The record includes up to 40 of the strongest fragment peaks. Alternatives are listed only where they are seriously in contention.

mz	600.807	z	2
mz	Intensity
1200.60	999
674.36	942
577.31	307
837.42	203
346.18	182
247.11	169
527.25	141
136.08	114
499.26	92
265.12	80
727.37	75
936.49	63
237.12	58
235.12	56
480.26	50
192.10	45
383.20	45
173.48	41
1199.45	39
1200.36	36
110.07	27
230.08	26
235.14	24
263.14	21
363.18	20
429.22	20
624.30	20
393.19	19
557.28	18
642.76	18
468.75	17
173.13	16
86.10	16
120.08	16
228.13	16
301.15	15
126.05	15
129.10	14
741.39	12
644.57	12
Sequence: YTVYPPPHQV
Match probability: 99%
Modified residues: none; Formula: C58H81N13O15; Calculated monoisotopic mass: 1199.5975 Da; Intensity explained: 90%; Source protein: Uracil-DNA glycosylase (UNG, P13051); Taxon: Homo sapiens
Fragment assignments: [(383.20, "y3"), (480.26, "y4"), (577.31, "y5"), (674.36, "y6"), (837.42, "y7"), (936.49, "y8"), (468.75, "y8²⁺"), (265.12, "b2"), (527.25, "b4"), (624.30, "b5"), (228.13, "y2-H2O"), (247.11, "b2-H2O"), (346.18, "b3-H2O"), (237.12, "a2"), (499.26, "a4"), (1200.60, "precursor"), (235.12, "internal PH"), (235.14, "internal VY-CO"), (263.14, "internal VY"), (363.18, "internal PHQ"), (429.22, "internal PPPH"), (557.28, "internal PPPHQ"), (110.07, "immonium H"), (136.08, "immonium Y")]

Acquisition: The sample is from Homo sapiens. The workflow contained no protease digestion step. The data come from Orbitrap Fusion.